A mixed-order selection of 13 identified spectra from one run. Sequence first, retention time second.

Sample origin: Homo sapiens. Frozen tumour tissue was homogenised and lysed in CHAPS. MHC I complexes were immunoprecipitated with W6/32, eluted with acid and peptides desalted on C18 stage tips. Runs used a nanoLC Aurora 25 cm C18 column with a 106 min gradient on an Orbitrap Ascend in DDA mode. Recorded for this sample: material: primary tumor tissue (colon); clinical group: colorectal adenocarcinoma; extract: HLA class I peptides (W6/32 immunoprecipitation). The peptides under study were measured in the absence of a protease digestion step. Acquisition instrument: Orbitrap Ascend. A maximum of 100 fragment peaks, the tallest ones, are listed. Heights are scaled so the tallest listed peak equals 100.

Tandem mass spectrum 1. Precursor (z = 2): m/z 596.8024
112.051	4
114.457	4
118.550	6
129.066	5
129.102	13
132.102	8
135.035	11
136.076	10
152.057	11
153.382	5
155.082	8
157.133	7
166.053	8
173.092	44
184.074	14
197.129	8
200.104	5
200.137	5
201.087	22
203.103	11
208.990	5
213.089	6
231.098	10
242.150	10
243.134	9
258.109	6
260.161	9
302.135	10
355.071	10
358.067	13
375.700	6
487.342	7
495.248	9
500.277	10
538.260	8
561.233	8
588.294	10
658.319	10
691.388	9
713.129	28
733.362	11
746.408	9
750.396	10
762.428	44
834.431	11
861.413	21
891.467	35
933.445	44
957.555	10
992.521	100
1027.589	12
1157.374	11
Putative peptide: AETEARFGAQL (almost certain, 99%)
Marked peaks: {"y1 +L": 132.102, "y2 +Q": 260.161, "y6": 691.388, "y7 +A": 762.428, "y8 +E": 891.467, "y9 +T": 992.521, "b2 +AE": 201.087, "b3 +T": 302.135, "b6 +EAR": 658.319, "b9 +FGA": 933.445, "y2-H2O": 242.150, "y2-NH3": 243.134, "a2": 173.092, "prec-NH3(2+)": 588.294, "int. GA": 129.066, "int. AQ": 200.104, "int. ET-CO": 203.103, "int. ET-H2O": 213.089, "int. ET": 231.098}
Retention time: 61.2 min

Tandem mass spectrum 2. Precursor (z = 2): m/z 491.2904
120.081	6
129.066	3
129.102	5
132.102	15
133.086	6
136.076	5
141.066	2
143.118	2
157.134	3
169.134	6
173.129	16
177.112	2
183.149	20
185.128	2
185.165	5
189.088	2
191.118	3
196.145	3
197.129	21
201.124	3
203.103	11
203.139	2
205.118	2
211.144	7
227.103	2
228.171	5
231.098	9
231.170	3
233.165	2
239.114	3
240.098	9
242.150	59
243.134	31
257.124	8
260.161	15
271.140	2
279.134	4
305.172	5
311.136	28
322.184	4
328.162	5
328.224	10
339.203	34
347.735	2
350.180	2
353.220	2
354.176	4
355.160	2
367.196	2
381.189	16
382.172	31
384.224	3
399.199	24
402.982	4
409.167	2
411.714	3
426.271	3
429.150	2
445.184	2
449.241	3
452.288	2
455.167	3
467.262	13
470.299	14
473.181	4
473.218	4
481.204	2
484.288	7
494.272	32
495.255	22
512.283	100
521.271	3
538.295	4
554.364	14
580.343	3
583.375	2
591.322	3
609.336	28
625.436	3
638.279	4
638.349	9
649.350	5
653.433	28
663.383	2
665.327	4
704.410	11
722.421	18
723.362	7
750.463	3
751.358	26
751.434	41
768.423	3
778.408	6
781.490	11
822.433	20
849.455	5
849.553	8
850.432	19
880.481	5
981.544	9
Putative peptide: QQAAIPIQI (almost certain, 99%)
Marked peaks: {"y1 +I": 132.102, "y2 +Q": 260.161, "y4 +PI": 470.299, "b2 +QQ": 257.124, "b3 +A": 328.162, "b4 +A": 399.199, "b5 +I": 512.283, "b6 +P": 609.336, "b7 +I": 722.421, "y2-H2O": 242.150, "y2-NH3": 243.134, "y4-H2O": 452.288, "b2-H2O": 239.114, "b2-NH3": 240.098, "b3-NH3": 311.136, "b4-H2O": 381.189, "b4-NH3": 382.172, "b5-H2O": 494.272, "b5-NH3": 495.255, "b6-H2O": 591.322, "b7-H2O": 704.410, "a5": 484.288, "int. AI-CO": 157.134, "int. IP-CO": 183.149, "int. AI": 185.128, "int. IP": 211.144, "int. QAA": 271.140, "int. PIQ": 339.203, "int. AAIP": 353.220, "int. QAAI": 384.224}
Retention time: 89.6 min

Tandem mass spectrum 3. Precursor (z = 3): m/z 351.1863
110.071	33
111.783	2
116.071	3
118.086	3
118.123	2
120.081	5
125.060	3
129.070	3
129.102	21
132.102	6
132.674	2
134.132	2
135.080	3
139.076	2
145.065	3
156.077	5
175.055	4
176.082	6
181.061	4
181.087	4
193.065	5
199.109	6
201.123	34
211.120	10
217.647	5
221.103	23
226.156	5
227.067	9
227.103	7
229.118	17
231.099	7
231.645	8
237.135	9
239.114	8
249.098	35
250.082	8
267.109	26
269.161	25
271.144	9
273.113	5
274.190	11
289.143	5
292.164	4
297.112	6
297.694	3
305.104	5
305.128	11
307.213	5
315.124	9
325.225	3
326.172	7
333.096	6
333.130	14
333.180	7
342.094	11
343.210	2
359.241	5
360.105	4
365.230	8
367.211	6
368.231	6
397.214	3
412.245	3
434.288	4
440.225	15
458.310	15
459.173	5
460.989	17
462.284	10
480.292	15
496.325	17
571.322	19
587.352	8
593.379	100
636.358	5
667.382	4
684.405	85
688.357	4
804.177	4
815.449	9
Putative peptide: VEDDPKVHL (almost certain, 99%)
Marked peaks: {"y1 +L": 132.102, "y2 +H": 269.161, "y3 +V": 368.231, "y4 +K": 496.325, "y5 +P": 593.379, "b2 +VE": 229.118, "b4 +DD": 459.173, "a2": 201.123, "int. PKV": 325.225, "int. EDD-H2O": 342.094, "int. EDD": 360.105, "int. KVH": 365.230, "int. PKVH": 462.284, "imm(H)": 110.071}
Retention time: 42.5 min

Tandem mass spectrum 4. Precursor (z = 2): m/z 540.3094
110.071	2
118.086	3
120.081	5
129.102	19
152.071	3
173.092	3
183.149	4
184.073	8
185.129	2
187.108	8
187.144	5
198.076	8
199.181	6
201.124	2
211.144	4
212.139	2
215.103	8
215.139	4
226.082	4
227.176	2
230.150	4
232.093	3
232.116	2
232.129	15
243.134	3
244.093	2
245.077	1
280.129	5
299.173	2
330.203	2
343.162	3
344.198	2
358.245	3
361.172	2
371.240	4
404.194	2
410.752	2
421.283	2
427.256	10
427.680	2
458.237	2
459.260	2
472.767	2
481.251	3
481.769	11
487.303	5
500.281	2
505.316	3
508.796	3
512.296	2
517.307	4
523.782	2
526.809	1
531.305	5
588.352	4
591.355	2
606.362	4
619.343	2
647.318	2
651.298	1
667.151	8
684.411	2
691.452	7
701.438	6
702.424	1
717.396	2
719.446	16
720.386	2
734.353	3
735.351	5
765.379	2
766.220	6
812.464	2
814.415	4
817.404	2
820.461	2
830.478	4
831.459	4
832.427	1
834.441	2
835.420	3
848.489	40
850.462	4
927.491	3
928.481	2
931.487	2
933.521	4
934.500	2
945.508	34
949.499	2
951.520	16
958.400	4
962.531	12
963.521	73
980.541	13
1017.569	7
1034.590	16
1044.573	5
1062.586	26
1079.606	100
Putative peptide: KTKFTIENV (almost certain, 99%)
Marked peaks: {"y1 +V": 118.086, "y2 +N": 232.129, "y3 +E": 361.172, "y7": 850.462, "y8 +T": 951.520, "b2 +KT": 230.150, "b3 +K": 358.245, "b4 +F": 505.316, "b5 +T": 606.362, "b6 +I": 719.446, "b7 +E": 848.489, "b8 +N": 962.531, "b8(2+)": 481.769, "y2-NH3": 215.103, "y3-H2O": 343.162, "b2-H2O": 212.139, "b4-H2O": 487.303, "b5-H2O": 588.352, "b6-H2O": 701.438, "b6-NH3": 702.424, "b7-H2O": 830.478, "b7-NH3": 831.459, "b8-NH3": 945.508, "b8-H2O(2+)": 472.767, "a6": 691.452, "prec-H2O(2+)": 531.305, "prec": 1079.606, "imm(F)": 120.081}
Retention time: 54.3 min

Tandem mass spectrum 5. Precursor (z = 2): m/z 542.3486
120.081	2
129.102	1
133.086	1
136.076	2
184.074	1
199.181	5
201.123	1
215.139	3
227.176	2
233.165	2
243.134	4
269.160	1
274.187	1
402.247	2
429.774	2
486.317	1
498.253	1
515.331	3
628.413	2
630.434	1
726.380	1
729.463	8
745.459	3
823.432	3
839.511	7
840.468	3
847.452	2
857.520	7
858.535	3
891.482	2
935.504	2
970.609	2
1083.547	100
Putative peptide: ILQTLIQRV (almost certain, 99%)
Marked peaks: {"y2 +RV": 274.187, "y3 +Q": 402.247, "y4 +I": 515.331, "y5 +L": 628.413, "y6 +T": 729.463, "y7 +Q": 857.520, "y8 +L": 970.609, "b2 +IL": 227.176, "y7-H2O": 839.511, "a2": 199.181}
Retention time: 83.9 min

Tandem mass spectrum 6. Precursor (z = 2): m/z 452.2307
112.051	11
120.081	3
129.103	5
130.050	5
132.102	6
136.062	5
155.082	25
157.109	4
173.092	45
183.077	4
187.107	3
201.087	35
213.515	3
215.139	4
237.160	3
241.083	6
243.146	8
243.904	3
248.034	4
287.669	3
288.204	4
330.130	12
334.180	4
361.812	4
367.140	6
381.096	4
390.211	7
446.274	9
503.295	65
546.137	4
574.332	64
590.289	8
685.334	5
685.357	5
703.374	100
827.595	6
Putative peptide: AEEAGGTRL (almost certain, 99%)
Marked peaks: {"y1 +L": 132.102, "y2 +R": 288.204, "y4 +GT": 446.274, "y5 +G": 503.295, "y6 +A": 574.332, "y6(2+)": 287.669, "y7 +E": 703.374, "b2 +AE": 201.087, "b3 +E": 330.130, "y5-H2O(2+)": 243.146, "b2-H2O": 183.077, "a2": 173.092}
Retention time: 25.3 min

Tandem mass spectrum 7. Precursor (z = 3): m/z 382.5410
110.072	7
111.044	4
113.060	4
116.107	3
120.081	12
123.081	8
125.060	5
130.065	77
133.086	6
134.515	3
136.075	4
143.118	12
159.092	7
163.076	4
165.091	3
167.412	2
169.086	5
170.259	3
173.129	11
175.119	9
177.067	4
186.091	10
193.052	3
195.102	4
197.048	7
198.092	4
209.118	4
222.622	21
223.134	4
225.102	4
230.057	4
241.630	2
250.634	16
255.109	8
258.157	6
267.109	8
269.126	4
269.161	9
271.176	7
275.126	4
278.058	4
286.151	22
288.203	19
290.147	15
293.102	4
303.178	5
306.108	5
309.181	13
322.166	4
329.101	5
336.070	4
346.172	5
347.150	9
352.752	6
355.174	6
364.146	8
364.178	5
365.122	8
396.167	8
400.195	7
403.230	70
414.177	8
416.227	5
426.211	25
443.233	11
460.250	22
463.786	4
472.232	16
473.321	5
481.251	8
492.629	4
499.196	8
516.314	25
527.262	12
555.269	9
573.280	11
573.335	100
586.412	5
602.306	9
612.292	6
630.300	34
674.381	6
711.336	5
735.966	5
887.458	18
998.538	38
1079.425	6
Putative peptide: REWTGIDRL (almost certain, 99%)
Marked peaks: {"y2 +RL": 288.203, "y3 +D": 403.230, "y4 +I": 516.314, "y5 +G": 573.335, "y6 +T": 674.381, "b2 +RE": 286.151, "b3 +W": 472.232, "b4 +T": 573.280, "b5 +G": 630.300, "y2-NH3": 271.176, "b2-NH3": 269.126, "b4-H2O": 555.269, "b5-H2O": 612.292, "a2": 258.157, "a5": 602.306, "imm(W)": 159.092}
Retention time: 67.4 min

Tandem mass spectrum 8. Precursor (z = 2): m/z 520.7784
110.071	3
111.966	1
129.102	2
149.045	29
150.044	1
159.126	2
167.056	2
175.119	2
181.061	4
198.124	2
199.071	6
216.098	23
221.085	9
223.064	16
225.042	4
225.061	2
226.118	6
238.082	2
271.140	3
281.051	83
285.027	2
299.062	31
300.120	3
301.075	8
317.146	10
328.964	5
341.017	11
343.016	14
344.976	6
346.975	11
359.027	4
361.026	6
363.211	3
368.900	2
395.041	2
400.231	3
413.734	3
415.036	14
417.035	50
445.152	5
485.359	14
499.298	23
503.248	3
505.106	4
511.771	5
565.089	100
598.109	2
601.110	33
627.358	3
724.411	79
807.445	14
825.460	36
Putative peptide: SQTPQPQRV (almost certain, 99%)
Marked peaks: {"y4": 499.298, "y5 +Q": 627.358, "y6 +P": 724.411, "y7 +T": 825.460, "b2 +SQ": 216.098, "b3 +T": 317.146, "y7-H2O": 807.445, "b2-NH3": 199.071, "b3-NH3": 300.120, "prec-H2O(2+)": 511.771}
Retention time: 23.3 min

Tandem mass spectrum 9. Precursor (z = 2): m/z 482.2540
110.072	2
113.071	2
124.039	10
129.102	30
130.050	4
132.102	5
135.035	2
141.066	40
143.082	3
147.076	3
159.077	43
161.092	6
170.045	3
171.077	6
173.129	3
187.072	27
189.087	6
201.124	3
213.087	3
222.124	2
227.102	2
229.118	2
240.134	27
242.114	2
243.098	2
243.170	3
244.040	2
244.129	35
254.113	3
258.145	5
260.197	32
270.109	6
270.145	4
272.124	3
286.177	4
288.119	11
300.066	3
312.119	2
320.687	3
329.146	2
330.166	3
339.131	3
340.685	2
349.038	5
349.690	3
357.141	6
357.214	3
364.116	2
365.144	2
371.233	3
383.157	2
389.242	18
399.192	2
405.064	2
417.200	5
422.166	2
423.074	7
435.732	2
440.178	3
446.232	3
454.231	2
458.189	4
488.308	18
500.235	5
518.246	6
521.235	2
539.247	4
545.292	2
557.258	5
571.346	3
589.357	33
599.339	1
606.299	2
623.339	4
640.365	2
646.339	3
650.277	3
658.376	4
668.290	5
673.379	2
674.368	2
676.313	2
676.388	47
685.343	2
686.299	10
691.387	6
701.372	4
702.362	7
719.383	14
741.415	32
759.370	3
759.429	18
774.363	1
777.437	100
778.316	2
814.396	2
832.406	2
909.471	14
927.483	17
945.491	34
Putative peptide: GETSTVEKL (almost certain, 99%)
Marked peaks: {"y1 +L": 132.102, "y2 +K": 260.197, "y3 +E": 389.242, "y4 +V": 488.308, "y5 +T": 589.357, "y6 +S": 676.388, "y7 +T": 777.437, "b2 +GE": 187.072, "b3 +T": 288.119, "b8": 832.406, "y2-NH3": 243.170, "y3-H2O": 371.233, "y5-H2O": 571.346, "y5-H2O(2+)": 286.177, "y6-H2O": 658.376, "y7-H2O": 759.429, "b3-H2O": 270.109, "b4-H2O": 357.141, "b5-H2O": 458.189, "b6-H2O": 557.258, "b7-H2O": 686.299, "b8-H2O": 814.396, "a2": 159.077, "int. TS-CO": 161.092, "int. TS-H2O": 171.077, "int. TV-CO": 173.129, "int. TS": 189.087, "int. TV": 201.124, "int. VE": 229.118, "int. EK-H2O": 240.134, "int. EK": 258.145, "int. TVE": 330.166, "int. VEK": 357.214, "int. STVE": 417.200}
Retention time: 37.2 min

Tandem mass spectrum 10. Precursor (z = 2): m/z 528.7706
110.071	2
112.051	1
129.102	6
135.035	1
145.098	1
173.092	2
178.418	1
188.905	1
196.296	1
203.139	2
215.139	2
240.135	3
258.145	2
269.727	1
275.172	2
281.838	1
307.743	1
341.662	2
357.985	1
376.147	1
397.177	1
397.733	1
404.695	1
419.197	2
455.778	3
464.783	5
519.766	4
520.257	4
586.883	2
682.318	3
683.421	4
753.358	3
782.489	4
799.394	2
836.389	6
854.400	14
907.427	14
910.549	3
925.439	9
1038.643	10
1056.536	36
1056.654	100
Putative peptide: KEATDHATAL (almost certain, 99%)
Marked peaks: {"y2 +AL": 203.139, "y8": 799.394, "b2 +KE": 258.145, "b6": 682.318, "b6(2+)": 341.662, "b7 +A": 753.358, "b8 +T": 854.400, "b9 +A": 925.439, "b2-H2O": 240.135, "b8-H2O": 836.389, "b9-H2O": 907.427, "prec-H2O(2+)": 519.766, "prec-NH3(2+)": 520.257, "prec": 1056.536, "imm(H)": 110.071}
Retention time: 20.9 min

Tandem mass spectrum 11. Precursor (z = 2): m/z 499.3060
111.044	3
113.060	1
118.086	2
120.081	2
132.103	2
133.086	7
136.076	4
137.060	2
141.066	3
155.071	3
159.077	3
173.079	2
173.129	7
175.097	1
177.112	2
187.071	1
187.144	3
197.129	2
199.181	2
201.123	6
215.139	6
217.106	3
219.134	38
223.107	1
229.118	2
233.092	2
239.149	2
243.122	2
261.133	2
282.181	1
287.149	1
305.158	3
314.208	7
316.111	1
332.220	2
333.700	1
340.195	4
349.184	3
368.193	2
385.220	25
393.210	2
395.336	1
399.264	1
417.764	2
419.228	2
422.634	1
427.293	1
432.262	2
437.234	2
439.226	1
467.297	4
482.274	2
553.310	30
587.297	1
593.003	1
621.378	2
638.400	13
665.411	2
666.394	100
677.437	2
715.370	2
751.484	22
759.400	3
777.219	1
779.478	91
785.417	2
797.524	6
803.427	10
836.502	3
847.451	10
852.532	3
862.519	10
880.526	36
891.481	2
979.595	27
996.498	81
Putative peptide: RIDPALLTV (almost certain, 99%)
Marked peaks: {"y1 +V": 118.086, "y2 +T": 219.134, "y3 +L": 332.220, "b3 +RID": 385.220, "b4 +P": 482.274, "b5 +A": 553.310, "b6 +L": 666.394, "b6(2+)": 333.700, "b7 +L": 779.478, "b8 +T": 880.526, "y2-H2O": 201.123, "y3-H2O": 314.208, "y4-H2O": 427.293, "b3-NH3": 368.193, "b8-H2O": 862.519, "a6": 638.400, "a7": 751.484, "a8": 852.532, "int. LT-CO": 187.144, "int. LT-H2O": 197.129, "int. LT": 215.139, "int. ID": 229.118, "int. PAL": 282.181}
Retention time: 83.8 min

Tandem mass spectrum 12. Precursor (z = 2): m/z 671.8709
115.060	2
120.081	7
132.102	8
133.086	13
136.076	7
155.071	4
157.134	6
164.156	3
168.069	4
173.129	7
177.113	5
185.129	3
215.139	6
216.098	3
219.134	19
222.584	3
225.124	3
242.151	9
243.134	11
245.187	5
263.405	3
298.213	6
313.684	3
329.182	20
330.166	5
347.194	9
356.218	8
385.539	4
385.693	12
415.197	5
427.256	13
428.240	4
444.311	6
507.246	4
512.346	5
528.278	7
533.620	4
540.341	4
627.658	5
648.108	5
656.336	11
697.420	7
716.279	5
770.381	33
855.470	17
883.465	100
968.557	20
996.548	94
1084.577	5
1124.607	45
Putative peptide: REELQNLIQSL (almost certain, 99%)
Marked peaks: {"y1 +L": 132.102, "y2 +S": 219.134, "y3 +Q": 347.194, "b3 +REE": 415.197, "b4 +L": 528.278, "b5 +Q": 656.336, "b6 +N": 770.381, "b6(2+)": 385.693, "b7 +L": 883.465, "b8 +I": 996.548, "b9 +Q": 1124.607, "y3-H2O": 329.182, "y3-NH3": 330.166, "a7": 855.470, "a8": 968.557, "int. EL-CO": 215.139, "int. QS": 216.098, "int. EL-H2O": 225.124, "int. LQ": 242.151, "int. EL": 243.134}
Retention time: 111.3 min

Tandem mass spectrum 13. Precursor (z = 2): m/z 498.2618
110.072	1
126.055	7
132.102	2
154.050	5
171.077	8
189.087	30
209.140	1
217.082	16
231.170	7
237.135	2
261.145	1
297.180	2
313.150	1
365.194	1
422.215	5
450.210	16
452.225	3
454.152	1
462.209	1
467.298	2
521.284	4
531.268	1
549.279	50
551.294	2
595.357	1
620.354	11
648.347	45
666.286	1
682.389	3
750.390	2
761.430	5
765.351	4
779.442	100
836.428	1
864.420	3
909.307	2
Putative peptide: SEPSQHVVL (almost certain, 99%)
Marked peaks: {"y1 +L": 132.102, "y2 +V": 231.170, "y4 +HV": 467.298, "y5 +Q": 595.357, "y6 +S": 682.389, "y7 +P": 779.442, "b2 +SE": 217.082, "b6": 666.286, "b7 +V": 765.351, "b8 +V": 864.420, "y7-H2O": 761.430, "a2": 189.087, "a8": 836.428, "int. HV-CO": 209.140, "int. HV": 237.135, "int. PSQ": 313.150, "int. QHV": 365.194, "int. PSQH": 450.210, "int. SQHV": 452.225, "int. PSQHV": 549.279, "int. PSQHVV": 648.347, "imm(H)": 110.072}
Retention time: 45.9 min